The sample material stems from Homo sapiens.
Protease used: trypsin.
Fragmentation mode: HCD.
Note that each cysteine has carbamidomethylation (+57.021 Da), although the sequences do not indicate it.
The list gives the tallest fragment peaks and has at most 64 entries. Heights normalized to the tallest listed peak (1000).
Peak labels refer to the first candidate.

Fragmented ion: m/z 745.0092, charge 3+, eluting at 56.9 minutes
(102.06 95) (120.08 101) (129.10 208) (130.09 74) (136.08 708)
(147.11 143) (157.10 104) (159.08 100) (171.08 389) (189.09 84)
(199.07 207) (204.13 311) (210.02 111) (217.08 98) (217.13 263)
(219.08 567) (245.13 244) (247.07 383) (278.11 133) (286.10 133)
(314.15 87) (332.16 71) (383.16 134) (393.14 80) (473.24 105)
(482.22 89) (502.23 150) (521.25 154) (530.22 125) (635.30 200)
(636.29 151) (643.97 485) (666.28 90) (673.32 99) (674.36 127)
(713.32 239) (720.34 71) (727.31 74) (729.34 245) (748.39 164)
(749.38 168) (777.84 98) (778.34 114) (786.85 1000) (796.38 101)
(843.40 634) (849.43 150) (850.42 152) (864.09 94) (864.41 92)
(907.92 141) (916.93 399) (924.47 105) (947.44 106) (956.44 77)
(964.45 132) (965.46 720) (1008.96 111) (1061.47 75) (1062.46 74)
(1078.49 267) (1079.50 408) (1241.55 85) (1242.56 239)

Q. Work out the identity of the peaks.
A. 147.11: y1 +K, 204.13: y2 +G, 482.22: y4 +YD, 796.38: y7 +GKE, 924.47: y8 +K, 635.30: y11++ +DTE, 729.34: y13++ +ST, 786.85: y14++ +N(deam), 843.40: y15++ +I, 916.93: y16++ +F, 965.46: y17++ +P, 643.97: y17+++, 217.08: b2 +ES, 129.10: y1-H2O, 130.09: y1-NH3, 720.34: y13-H2O++, 777.84: y14-H2O++, 778.34: y14-NH3++, 907.92: y16-H2O++, 956.44: y17-H2O++, 199.07: b2-H2O, 286.10: b3-H2O, 383.16: b4-H2O, 530.22: b5-H2O, 102.06: a1, 189.09: a2, 217.13: int. PF-CO, 245.13: int. PF, 314.15: int. SPF-H2O, 332.16: int. SPF, 473.24: int. PFIN(deam), 120.08: Imm-F, 136.08: Imm-Y

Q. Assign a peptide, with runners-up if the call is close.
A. ESSPFIN(deam)STDTEKGKEYDGK (prob. 99%)